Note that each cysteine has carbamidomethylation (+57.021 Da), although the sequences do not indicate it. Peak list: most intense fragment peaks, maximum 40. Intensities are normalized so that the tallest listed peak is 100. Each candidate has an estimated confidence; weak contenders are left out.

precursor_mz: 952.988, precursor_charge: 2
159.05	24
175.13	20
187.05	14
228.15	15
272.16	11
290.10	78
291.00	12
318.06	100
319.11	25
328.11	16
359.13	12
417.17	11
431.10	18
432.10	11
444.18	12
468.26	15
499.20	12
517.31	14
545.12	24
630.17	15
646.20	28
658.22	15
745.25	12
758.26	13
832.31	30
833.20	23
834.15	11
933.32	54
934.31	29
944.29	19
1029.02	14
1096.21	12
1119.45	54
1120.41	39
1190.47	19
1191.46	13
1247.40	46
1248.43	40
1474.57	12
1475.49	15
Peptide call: MWIGGLGAWTSVTQLER
Probability correct: 99%
Monoisotopic mass: 1903.9615 Da
Explained intensity: 73%
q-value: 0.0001
Protein: RNA-binding protein spenito (nito, Q7KMJ6)
Order not shown by the fragments: M1-W2, G4-L6, T13-Q14, L15-E16
Interpreted peaks:
mz,ion
175.13,y1
417.17,y3
646.20,y5
745.25,y6
832.31,y7
933.32,y8
1119.45,y9
1190.47,y10
1247.40,y11
1474.57,y14
318.06,b2
431.10,b3
658.22,b6
290.10,a2
630.17,a6
758.26,a8
545.12,b5 or y4
159.05,Imm-W
934.31,y8 iso1
1120.41,y9 iso1
1191.46,y10 iso1
1248.43,y11 iso1

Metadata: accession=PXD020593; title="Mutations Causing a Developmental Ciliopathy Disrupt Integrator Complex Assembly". Species in the dataset: Drosophila melanogaster and Homo sapiens. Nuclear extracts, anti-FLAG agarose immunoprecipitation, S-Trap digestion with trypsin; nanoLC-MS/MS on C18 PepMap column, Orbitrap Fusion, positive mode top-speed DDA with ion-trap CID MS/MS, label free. Cleavage enzyme: trypsin. Spectra were acquired on Orbitrap Fusion. The fragment scans are low resolution (about ±0.5 m/z).